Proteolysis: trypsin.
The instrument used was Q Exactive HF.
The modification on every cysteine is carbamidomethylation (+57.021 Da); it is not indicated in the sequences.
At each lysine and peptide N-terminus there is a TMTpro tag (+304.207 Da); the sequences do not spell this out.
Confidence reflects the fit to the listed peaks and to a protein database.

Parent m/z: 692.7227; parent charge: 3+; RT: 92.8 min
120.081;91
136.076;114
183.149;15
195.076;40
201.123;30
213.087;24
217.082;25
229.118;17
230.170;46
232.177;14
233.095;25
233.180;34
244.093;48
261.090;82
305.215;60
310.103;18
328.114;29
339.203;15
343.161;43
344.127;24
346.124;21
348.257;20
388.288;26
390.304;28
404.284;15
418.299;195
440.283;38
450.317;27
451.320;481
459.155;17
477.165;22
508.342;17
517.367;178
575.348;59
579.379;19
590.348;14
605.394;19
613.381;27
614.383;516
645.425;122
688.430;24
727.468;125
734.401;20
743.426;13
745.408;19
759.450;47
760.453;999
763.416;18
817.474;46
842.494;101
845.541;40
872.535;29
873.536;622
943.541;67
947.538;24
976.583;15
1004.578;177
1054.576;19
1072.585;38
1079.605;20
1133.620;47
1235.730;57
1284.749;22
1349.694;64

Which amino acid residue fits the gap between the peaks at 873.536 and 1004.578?
The separation is 131.042, consistent with methionine (M) at residue mass 131.040.

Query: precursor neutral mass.
In daltons, 2075.146, from (m/z − 1.00728) × 3.

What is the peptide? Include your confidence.
1. IVQDLMETDLYK (very strong)

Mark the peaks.
760.453 → b4
873.536 → b5
614.383 → y2
451.320 → y1
418.299 → b1
517.367 → b2
1004.578 → b6
727.468 → y3
645.425 → b3
136.076 → imm. Y
842.494 → y4
261.090 → int ME
943.541 → y5
1349.694 → b9
305.215 → whole tag
244.093 → int QD
1133.620 → b7
343.161 → int VQD
845.541 → a5
1072.585 → y6
201.123 → int DL-CO
328.114 → int ETD-H2O
390.304 → a1
217.082 → int TD
233.095 → int ME-CO
477.165 → int METD
346.124 → int ETD
1054.576 → y6-H2O
229.118 → int DL
976.583 → a6
743.426 → b4-NH3